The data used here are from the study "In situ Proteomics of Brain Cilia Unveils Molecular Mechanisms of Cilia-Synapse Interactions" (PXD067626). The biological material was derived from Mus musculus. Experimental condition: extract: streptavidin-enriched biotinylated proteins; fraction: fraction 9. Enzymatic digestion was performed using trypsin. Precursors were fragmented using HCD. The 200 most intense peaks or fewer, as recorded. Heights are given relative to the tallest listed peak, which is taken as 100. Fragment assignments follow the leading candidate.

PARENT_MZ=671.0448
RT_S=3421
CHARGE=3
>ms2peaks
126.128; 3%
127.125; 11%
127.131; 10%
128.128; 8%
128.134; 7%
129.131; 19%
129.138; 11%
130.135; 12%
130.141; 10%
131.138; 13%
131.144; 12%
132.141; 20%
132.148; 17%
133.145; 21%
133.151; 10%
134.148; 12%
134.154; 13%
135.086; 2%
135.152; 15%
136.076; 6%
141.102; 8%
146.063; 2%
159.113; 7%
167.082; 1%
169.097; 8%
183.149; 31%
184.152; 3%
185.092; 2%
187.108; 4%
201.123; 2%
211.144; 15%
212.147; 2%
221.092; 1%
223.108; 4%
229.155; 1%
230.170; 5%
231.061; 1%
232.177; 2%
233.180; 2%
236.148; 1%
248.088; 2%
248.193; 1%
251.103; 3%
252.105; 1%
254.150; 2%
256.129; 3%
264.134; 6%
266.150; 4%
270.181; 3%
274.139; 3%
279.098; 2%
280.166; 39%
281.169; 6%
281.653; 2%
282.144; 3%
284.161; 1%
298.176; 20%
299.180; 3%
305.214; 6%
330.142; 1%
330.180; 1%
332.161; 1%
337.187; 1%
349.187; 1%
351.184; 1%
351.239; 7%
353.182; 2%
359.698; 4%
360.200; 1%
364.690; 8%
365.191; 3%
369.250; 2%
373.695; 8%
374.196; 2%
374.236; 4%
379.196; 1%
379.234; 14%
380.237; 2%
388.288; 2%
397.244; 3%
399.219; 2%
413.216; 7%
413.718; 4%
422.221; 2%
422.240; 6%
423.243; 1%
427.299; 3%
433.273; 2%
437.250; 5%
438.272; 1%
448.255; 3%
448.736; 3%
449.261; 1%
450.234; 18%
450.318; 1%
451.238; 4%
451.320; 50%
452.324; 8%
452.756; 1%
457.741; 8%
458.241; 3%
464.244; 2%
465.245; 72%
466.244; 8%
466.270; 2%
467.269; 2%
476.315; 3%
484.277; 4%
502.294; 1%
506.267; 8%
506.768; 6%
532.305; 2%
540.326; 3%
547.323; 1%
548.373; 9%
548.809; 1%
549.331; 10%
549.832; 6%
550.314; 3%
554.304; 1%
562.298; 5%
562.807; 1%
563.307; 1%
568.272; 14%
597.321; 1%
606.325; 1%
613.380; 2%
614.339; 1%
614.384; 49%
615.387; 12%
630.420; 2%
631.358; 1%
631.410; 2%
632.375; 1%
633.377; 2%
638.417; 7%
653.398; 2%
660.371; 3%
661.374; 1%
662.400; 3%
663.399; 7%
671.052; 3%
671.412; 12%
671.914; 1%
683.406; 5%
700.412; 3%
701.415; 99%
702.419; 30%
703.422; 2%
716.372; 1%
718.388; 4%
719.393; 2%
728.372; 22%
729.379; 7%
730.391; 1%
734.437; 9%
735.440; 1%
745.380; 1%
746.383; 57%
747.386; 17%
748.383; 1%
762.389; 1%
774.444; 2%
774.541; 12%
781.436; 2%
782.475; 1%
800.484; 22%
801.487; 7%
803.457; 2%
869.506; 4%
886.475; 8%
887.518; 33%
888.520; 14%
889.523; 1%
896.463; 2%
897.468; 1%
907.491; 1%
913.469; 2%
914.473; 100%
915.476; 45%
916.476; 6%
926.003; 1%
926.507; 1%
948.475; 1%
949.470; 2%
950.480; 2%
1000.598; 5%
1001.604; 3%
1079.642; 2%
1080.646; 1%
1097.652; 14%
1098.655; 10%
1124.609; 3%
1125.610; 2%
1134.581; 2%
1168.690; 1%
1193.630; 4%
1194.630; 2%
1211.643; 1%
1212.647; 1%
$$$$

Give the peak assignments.
451.32	y1
614.38	y2
701.42	y3
800.48	y4
887.52	y5
1000.60	y6
1097.65	y7
549.33	y7++
1168.69	y8
633.38	y9++
465.25	b1
562.30	b2
746.38	b4
914.47	b6
1124.61	b8
1211.64	b9
683.41	y3-H2O
782.48	y4-H2O
869.51	y5-H2O
1079.64	y7-H2O
540.33	y7-H2O++
728.37	b4-H2O
896.46	b6-H2O
1193.63	b9-H2O
437.25	a1
631.36	a3
718.39	a4
886.48	a6
141.10	PA-CO internal
159.11	SV-CO internal
167.08	PS-H2O internal
169.10	PA internal
183.15	PL-CO internal
185.09	PS internal
187.11	SV internal
201.12	LS internal
211.14	PL internal
223.11	SY-CO internal
251.10	SY internal
256.13	SPA internal
264.13	PPS-H2O internal
266.15	PAP internal
274.14	SVS internal
280.17	PLS-H2O internal
282.14	PPS internal
298.18	PLS internal
353.18	PSPA internal
379.20	PPSP internal
379.23	PAPL internal
397.24	PLSV internal
450.23	PPSPA internal
466.27	PAPLS internal
484.28	PLSVS internal
136.08	immonium Y
305.21	intact tag
126.13	reporter
127.13	reporter
127.13	reporter
128.13	reporter
128.13	reporter
129.13	reporter
129.14	reporter
130.14	reporter
130.14	reporter
131.14	reporter
131.14	reporter
132.14	reporter
132.15	reporter
133.15	reporter
133.15	reporter
134.15	reporter
134.15	reporter
135.15	reporter
184.15	PL-CO internal isotope
212.15	PL internal isotope
281.17	PLS-H2O internal isotope
299.18	PLS internal isotope
380.24	PAPL internal isotope
451.24	PPSPA internal isotope
452.32	y1 isotope
466.24	b1 isotope
549.83	y7++ isotope
563.31	b2 isotope
615.39	y2 isotope
702.42	y3 isotope
703.42	y3 2nd isotope
719.39	a4 isotope
729.38	b4-H2O isotope
747.39	b4 isotope
748.38	b4 2nd isotope
801.49	y4 isotope
888.52	y5 isotope
889.52	y5 2nd isotope
897.47	b6-H2O isotope
915.48	b6 isotope
916.48	b6 2nd isotope
1001.60	y6 isotope
1080.65	y7-H2O isotope
1098.66	y7 isotope
1125.61	b8 isotope
1194.63	b9-H2O isotope
1212.65	b9 isotope

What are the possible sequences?
[+304.2071]-C[+57.0215]PPSPAPLSVSYK[+304.2071], 99%

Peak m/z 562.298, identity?
At m/z 562.298 the ion is b2, which denotes the first 2 residues (CP), charge 1+.

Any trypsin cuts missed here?
None.

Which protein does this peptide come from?
Bridge-like lipid transfer protein family member 3B (Bltp3b, A2RSJ4), residues 1089 to 1101.

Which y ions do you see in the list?
y1, y2, y3, y4, y5, y6, y7, y8 and y9.